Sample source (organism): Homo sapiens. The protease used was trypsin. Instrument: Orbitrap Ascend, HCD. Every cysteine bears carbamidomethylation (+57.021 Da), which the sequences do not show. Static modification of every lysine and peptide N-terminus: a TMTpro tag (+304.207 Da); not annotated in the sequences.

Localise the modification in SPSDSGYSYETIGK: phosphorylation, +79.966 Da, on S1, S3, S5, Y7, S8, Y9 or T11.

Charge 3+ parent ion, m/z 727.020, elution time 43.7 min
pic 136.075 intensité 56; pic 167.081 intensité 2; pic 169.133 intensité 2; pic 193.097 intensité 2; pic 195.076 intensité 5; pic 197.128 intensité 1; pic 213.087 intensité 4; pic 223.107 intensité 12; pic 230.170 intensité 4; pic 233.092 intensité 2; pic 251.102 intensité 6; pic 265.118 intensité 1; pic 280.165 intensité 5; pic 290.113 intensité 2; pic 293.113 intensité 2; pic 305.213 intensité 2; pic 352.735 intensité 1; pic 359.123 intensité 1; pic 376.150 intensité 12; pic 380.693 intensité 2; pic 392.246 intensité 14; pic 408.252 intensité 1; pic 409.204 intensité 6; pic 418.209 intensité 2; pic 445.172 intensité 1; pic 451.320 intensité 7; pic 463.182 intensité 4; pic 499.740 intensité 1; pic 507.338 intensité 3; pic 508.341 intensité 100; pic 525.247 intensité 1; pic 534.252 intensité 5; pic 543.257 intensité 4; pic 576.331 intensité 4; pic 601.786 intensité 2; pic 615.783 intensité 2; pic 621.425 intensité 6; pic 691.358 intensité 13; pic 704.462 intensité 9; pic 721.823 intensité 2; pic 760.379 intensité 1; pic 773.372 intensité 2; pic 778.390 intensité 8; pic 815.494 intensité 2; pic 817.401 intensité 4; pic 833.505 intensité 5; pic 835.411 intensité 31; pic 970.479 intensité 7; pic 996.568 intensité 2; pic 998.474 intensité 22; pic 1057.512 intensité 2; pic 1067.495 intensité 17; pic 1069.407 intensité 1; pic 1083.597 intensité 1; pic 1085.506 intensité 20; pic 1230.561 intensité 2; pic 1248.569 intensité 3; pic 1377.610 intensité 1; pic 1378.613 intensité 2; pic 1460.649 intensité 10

The site turns out to be T11: SPSDSGYSYET[Phospho]IGK. Judged by b9+ at 1248.569 and b10+ at 1377.610, the fit is to T11 and not to Y9. The ion evidence from b8+ at 1085.506, b9+ at 1248.569 and b10+ at 1377.610 matches a modified T11 and not a modification on S8. Compatible with b7+ at 998.474, b8+ at 1085.506 and b9+ at 1248.569: T11. Not compatible: Y7.

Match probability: 99%
Ions assigned: 136.075 immonium Y | 223.107 YS-CO internal | 233.092 YS-H2O internal | 251.102 YS internal | 265.118 YE-CO internal | 293.113 YE internal | 305.213 tag ion | 352.735 y4-H3PO4++ | 392.246 b1+ | 451.320 y1+ | 508.341 y2+ | 576.331 b3+ | 621.425 y3+ | 691.358 b4+ | 704.462 y4-H3PO4+ | 760.379 b5-H2O+ | 778.390 b5+ | 817.401 b6-H2O+ | 833.505 y5-H3PO4+ | 835.411 b6+ | 970.479 a7+ | 996.568 y6-H3PO4+ | 998.474 b7+ | 1057.512 a8+ | 1067.495 b8-H2O+ | 1083.597 y7-H3PO4+ | 1085.506 b8+ | 1230.561 b9-H2O+ | 1248.569 b9+ | 1377.610 b10+ | 1378.613 b10+ 13C | 1460.649 b11-H3PO4+